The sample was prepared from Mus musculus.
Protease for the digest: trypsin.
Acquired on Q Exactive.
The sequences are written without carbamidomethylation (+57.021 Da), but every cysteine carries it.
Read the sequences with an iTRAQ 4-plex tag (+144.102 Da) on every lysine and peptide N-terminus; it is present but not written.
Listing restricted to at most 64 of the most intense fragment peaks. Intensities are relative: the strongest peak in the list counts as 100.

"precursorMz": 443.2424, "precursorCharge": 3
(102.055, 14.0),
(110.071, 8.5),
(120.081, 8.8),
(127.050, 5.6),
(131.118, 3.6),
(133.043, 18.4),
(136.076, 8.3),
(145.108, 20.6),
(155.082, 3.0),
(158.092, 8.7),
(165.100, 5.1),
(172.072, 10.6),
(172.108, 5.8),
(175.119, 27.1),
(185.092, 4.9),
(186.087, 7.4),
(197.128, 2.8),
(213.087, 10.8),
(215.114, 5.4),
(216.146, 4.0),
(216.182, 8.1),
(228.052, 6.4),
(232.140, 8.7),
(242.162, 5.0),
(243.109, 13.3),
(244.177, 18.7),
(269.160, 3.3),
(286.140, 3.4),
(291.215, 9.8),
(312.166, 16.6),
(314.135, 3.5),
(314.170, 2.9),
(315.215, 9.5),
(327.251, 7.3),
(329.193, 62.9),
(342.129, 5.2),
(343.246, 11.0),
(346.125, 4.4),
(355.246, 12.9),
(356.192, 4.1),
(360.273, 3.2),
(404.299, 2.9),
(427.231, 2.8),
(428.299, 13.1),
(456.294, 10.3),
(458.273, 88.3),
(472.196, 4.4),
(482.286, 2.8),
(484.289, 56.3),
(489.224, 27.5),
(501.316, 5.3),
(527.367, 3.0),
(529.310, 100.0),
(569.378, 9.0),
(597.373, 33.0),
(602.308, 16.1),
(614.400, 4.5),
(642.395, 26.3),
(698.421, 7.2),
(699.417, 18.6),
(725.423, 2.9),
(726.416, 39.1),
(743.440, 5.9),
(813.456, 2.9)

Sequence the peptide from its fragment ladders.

Precursor (3+) at m/z 443.2424: neutral mass 1326.705 Da.

y-ion ladder, read starting at the C-terminus, from H2O plus a proton (19.018):
y1 175.119: +156.101 = R
y2 232.140: +57.021 = G
y3 329.193: +97.053 = P
y4 489.224: +160.031 = C(+57.02)
y5 602.308: +113.084 = L/I
From the final y ion to the whole peptide (MH+): 725.40 = an open gap

b ladder from the N-terminus, baseline proton = 1.007:
b1 242.162: +241.155 = P with the terminal +144.10
b2 355.246: +113.084 = L/I
b3 484.289: +129.043 = E
b4 597.373: +113.084 = L/I
b5 726.416: +129.043 = E

The spectrum matches PLELELCPGR, whose calculated mass is 1326.709 Da. The ladders do not distinguish L from I.

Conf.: very high, 99%
Peak annotations: 329.193 y3 | 484.289 b3 | 726.416 b5 | 597.373 b4 | 489.224 y4 | 175.119 y1 | 145.108 whole tag | 133.043 immonium C(cam) | 312.166 y3-NH3 | 602.308 y5 | 102.055 immonium E | 355.246 b2 | 456.294 a3 | 569.378 a4 | 158.092 y1-NH3 | 232.140 y2 | 327.251 a2 | 698.421 a5 | 215.114 y2-NH3 | 165.100 y3^2 | 242.162 b1 | 472.196 y4-NH3